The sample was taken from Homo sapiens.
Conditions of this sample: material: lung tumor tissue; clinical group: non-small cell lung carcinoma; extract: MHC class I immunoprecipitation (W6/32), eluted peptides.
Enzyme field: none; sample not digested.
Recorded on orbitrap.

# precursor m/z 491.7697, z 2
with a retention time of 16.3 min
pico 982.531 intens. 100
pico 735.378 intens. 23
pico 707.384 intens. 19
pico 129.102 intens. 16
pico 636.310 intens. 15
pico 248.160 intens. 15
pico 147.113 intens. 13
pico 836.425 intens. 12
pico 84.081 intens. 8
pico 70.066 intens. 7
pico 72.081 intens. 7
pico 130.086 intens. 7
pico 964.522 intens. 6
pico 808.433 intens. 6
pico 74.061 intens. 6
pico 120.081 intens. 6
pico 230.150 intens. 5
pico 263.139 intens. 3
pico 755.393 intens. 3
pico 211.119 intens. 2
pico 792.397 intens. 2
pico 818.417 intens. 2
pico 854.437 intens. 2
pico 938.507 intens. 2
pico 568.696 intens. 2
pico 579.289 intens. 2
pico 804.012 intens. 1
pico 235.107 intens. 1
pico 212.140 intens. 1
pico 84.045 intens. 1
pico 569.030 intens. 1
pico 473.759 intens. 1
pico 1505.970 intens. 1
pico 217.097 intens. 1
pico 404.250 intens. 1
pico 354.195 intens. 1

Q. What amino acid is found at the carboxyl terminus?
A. Lysine, K.

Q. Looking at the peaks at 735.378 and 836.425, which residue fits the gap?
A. They sit 101.047 apart, and that matches threonine (T) (residue mass 101.048).

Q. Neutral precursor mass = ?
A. 981.525 Da, obtained as 2 × (m/z − 1.00728).

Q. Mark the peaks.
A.
| m/z | ion |
|---|---|
| 72.081 | immonium V |
| 74.061 | immonium T |
| 84.081 | immonium K-17 |
| 129.102 | y1-18 |
| 130.086 | y1-17 |
| 147.113 | y1 |
| 211.119 | b2-17 |
| 230.150 | y2-18 |
| 248.160 | y2 |
| 404.250 | y4 |
| 579.289 | b5 |
| 636.310 | b6 |
| 707.384 | a7 |
| 735.378 | b7 |
| 755.393 | y7 |
| 808.433 | a8 |
| 818.417 | b8-18 |
| 836.425 | b8 |
| 982.531 | prec |

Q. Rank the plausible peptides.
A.
1. ARSTYGVTK | 99%

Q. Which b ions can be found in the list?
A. b5, b6, b7 and b8.

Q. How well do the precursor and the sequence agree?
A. With a calculated m/z of 491.7694, the error comes to +0.5 ppm.

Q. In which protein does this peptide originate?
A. Heterogeneous nuclear ribonucleoprotein U-like protein 2 (HNRNPUL2, Q1KMD3), residues 281 to 289.